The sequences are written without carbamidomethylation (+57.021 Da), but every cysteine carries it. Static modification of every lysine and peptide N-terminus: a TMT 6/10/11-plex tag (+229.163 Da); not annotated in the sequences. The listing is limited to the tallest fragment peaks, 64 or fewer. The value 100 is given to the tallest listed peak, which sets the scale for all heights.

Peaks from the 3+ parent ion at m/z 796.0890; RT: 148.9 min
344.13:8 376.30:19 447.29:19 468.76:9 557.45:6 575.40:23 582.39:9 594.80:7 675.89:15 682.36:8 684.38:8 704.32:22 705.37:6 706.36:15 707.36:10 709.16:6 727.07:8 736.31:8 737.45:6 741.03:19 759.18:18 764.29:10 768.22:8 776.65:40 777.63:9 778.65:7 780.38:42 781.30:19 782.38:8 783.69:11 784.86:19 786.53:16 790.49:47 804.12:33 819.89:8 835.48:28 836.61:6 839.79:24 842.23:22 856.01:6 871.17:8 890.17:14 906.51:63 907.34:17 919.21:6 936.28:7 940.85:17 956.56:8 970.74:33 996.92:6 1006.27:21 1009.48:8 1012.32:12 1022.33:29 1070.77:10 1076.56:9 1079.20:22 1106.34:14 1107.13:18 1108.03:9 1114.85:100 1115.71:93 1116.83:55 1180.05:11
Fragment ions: y1 376.30, y2 447.29, y3 575.40, y4 704.32, y5 835.48, y6 906.51, y8 1076.56, y12(2+) 804.12, y14(2+) 890.17, y15(2+) 940.85, y16(2+) 1022.33, b1 344.13, b5 780.38, b6(2+) 468.76, b8(2+) 582.39, b10(2+) 684.38, b11(2+) 741.03, b12(2+) 776.65, b13(2+) 842.23, b15(2+) 970.74, b16(2+) 1006.27, y3-H2O 557.45, b16-H2O(2+) 996.92, precursor-H2O(3+) 790.49, y4 iso1 705.37, b5 iso1 781.30, y5 iso1 836.61, y6 iso1 907.34
Candidate peptides: {"NYTGDRLNFGLAMEQAK": "very strong, 99%"}
Modified residues: only the fixed ones
Elemental formula: C99[13C]8H170N26[15N]2O31S
Monoisotopic mass: 2385.2517 Da
Share of listed intensity explained: 49%
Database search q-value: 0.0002
Species: Rattus norvegicus
Residues the ladder does not order: G4-D5, L7-N8

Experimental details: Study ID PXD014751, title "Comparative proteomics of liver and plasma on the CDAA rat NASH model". Sample origin: Rattus norvegicus. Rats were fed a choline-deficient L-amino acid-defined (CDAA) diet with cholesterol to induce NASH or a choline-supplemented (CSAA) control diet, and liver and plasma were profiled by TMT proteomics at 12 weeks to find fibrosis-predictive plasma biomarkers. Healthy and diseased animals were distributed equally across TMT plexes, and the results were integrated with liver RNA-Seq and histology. Sample conditions: strain: Han Wistar (RjHan:WI); time: 12 weeks on diet; diet: CDAA and CSAA animals mixed in one TMT plex. The protease used was trypsin. Fragment spectra were generated by CID and measured on Orbitrap Fusion Lumos. Expect fragment mass errors of up to 0.5 m/z.